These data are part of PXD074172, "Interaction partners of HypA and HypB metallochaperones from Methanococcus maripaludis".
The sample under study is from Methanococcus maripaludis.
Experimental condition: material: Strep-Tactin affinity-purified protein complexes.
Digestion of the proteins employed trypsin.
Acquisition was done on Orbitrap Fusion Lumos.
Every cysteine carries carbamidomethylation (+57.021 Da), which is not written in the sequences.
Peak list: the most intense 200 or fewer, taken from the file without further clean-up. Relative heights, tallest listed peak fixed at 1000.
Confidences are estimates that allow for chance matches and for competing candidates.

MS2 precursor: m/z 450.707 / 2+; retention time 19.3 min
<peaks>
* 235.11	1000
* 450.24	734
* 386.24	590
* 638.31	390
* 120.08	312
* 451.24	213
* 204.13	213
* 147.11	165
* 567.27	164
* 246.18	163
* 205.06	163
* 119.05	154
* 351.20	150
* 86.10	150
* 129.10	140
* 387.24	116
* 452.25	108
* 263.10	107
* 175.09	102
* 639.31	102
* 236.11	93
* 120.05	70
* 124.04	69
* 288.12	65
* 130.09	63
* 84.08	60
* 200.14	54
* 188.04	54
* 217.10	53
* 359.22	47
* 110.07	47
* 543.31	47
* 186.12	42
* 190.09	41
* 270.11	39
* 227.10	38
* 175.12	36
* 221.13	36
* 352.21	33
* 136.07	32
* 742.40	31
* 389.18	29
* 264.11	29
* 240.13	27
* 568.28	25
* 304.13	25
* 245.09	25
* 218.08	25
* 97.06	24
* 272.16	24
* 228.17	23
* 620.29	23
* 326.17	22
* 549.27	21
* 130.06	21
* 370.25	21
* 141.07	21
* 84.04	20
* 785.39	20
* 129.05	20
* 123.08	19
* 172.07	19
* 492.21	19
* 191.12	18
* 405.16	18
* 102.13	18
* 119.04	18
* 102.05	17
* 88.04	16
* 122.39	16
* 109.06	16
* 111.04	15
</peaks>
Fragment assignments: y1 +K 147.11, y2 +G 204.13, y3 +F 351.20, y5 +DT 567.27, y6 +A 638.31, b2 +DF 263.10, y1-H2O 129.10, y1-NH3 130.09, y2-H2O 186.12, y5-H2O 549.27, b2-H2O 245.09, a1 88.04, a2 235.11, internal-ADT-H2O 270.11, internal-ADT 288.12, immonium K-NH3 84.08, immonium F 120.08, a2 13C 236.11, b2 13C 264.11, y3 13C 352.21, y5 13C 568.28, y6 13C 639.31
Match: DFADTFGK
Certainty: near certain
Modified residues: none
Chemical formula: C41H57N9O14
Explained intensity: 47%
Bond coverage: 5 of 7
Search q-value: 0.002
Order not shown by the fragments: D1-F2, D4-T5